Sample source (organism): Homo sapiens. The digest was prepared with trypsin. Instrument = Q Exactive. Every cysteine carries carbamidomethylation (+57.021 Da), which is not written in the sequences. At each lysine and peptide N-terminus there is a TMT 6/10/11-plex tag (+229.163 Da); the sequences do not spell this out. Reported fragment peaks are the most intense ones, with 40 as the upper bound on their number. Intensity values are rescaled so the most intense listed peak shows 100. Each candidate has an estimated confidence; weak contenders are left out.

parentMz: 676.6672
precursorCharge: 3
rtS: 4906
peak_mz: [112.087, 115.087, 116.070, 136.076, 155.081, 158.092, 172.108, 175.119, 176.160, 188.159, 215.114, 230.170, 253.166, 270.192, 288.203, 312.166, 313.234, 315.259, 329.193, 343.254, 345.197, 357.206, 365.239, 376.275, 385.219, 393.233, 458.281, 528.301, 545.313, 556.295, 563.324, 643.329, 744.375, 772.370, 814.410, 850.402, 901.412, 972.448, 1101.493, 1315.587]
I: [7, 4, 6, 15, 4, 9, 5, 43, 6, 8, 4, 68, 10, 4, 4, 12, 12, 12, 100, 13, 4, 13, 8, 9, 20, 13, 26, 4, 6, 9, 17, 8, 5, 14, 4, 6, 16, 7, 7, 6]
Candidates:
  YYSEEAEVDLRDPGR - confident
Chemical formula: C85[13C]4H135N22[15N]O31
Theoretical neutral mass: 2026.9799 Da
Precursor error: -0.1 ppm
Intensity explained: 73%
Backbone bonds with an ion: 10 of 14
Precursor neutral mass: 2026.980 Da
Residues whose order the peaks leave open: V8-D9, L10-D12, P13-G14
Ions assigned: 112.087 imm(R-NH3) | 136.076 imm(Y) | 155.081 int PG | 158.092 y1-NH3 | 175.119 y1 | 215.114 y2-NH3 | 230.170 tag ion | 270.192 int LR | 312.166 y3-NH3 | 329.193 y3 | 357.206 y6++ | 365.239 a1 | 385.219 int DLR | 393.233 b1 | 528.301 a2 | 556.295 b2 | 643.329 b3 | 744.375 a4 | 772.370 b4 | 850.402 b12++ | 901.412 b5 | 972.448 b6 | 1101.493 b7 | 1315.587 b9